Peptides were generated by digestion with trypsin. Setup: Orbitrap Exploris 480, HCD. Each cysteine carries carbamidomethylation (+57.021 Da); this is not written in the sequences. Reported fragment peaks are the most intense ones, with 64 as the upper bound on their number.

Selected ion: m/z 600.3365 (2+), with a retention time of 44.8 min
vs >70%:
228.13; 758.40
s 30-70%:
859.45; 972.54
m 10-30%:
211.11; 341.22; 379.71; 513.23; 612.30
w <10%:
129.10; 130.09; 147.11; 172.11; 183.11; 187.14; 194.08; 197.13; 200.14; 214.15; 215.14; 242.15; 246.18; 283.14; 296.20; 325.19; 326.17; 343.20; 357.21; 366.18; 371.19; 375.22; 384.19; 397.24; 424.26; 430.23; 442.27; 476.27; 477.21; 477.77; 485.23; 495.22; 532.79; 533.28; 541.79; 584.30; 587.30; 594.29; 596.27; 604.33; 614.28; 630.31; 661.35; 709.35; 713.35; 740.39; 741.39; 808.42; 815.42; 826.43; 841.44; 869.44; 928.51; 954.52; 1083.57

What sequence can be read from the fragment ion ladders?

Precursor (2+) at m/z 600.3365: neutral mass 1198.658 Da.

Start at 19.018 (water plus a proton) and follow the y series from the C-terminus:
y1 147.11: +128.09 = K
y2 246.18: +99.07 = V
y3 375.22: +129.04 = E
y4 476.27: +101.05 = T
y5 604.33: +128.06 = Q
y6 661.35: +57.02 = G
y7 758.40: +97.05 = P
y8 859.45: +101.05 = T
y9 972.54: +113.09 = L/I
From the last y ion to the intact peptide (MH+): 227.13 = possibly A + R, or L/I + N, or Q + V (order not shown)

From the N-terminus, the b series, with one proton (1.007) as its origin:
b2 228.13: +227.12 = possibly A + R, or L/I + N, or Q + V (order not shown)
b3 341.22: +113.09 = L/I
b4 442.27: +101.05 = T

The steps fix {227.12}LTPGQTEVK, where a mass stands for residues that they leave open. Each L may be isoleucine.

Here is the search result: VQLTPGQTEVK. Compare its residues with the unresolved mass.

The gap of 227.12 is VQ, calculated 227.127.
Whole peptide: calculated 1198.656 Da, measured 1198.658.

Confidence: 99%
Fragment matches: y1-H2O at 129.10 | y1-NH3 at 130.09 | y1 at 147.11 | int LT-CO at 187.14 | int LT-H2O at 197.13 | a2 at 200.14 | b2-NH3 at 211.11 | int QL-CO at 214.15 | int LT at 215.14 | b2 at 228.13 | int QL at 242.15 | y2 at 246.18 | int PGQ at 283.14 | int QLT-H2O at 325.19 | b3 at 341.22 | int QLT at 343.20 | y3-H2O at 357.21 | y7-NH3 2+ at 371.19 | y3 at 375.22 | y7 2+ at 379.71 | int TPGQ at 384.19 | b4-H2O at 424.26 | y8 2+ at 430.23 | b4 at 442.27 | y4 at 476.27 | y9-H2O 2+ at 477.77 | int PGQTE at 513.23 | y10-H2O 2+ at 541.79 | y5-NH3 at 587.30 | y5 at 604.33 | int PGQTEV at 612.30 | y6 at 661.35 | y7-H2O at 740.39 | y7-NH3 at 741.39 | y7 at 758.40 | b8-NH3 at 808.42 | y8-H2O at 841.44 | y8 at 859.45 | y9-H2O at 954.52 | y9 at 972.54 | y10-NH3 at 1083.57